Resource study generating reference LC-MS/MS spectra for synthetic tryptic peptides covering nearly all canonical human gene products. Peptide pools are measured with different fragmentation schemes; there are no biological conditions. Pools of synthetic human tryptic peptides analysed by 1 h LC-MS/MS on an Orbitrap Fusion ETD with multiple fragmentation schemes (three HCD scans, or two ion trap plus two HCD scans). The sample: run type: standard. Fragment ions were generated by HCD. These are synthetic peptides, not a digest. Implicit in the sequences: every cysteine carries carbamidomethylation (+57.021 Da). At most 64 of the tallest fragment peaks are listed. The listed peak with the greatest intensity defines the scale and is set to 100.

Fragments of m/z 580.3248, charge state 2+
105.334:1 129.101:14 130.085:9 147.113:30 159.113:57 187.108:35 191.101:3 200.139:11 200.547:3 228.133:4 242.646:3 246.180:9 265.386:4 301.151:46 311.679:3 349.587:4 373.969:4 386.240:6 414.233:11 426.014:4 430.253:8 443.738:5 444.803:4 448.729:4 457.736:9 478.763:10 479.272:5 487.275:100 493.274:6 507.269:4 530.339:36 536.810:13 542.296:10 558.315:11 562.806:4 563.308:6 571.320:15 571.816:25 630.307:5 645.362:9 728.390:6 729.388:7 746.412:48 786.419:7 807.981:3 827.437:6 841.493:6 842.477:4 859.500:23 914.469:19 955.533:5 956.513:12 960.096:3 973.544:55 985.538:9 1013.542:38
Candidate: SVNLTDRQVK - confident, 99%
Calculated mass: 1158.6357 Da; Precursor mass error: -0.5 ppm; Precursor neutral mass: 1158.635 Da; Residues the ladder does not order: none
Peak labels: y1-H2O = 129.101 | y1-NH3 = 130.085 | y1 = 147.113 | a2 = 159.113 | b2 = 187.108 | internal NL-CO = 200.139 | internal NL = 228.133 | y2 = 246.180 | b3 = 301.151 | a4 = 386.240 | b4 = 414.233 | y7^2+ = 430.253 | b8-H2O^2+ = 448.729 | b8^2+ = 457.736 | y8-NH3^2+ = 478.763 | y8^2+ = 487.275 | b9^2+ = 507.269 | y4 = 530.339 | y9^2+ = 536.810 | parent-H2O^2+ = 571.320 | parent-NH3^2+ = 571.816 | b6 = 630.307 | y5 = 645.362 | y6-NH3 = 729.388 | y6 = 746.412 | b7 = 786.419 | y7-H2O = 841.493 | y7-NH3 = 842.477 | y7 = 859.500 | b8 = 914.469 | y8-H2O = 955.533 | y8-NH3 = 956.513 | y8 = 973.544 | a9 = 985.538 | b9 = 1013.542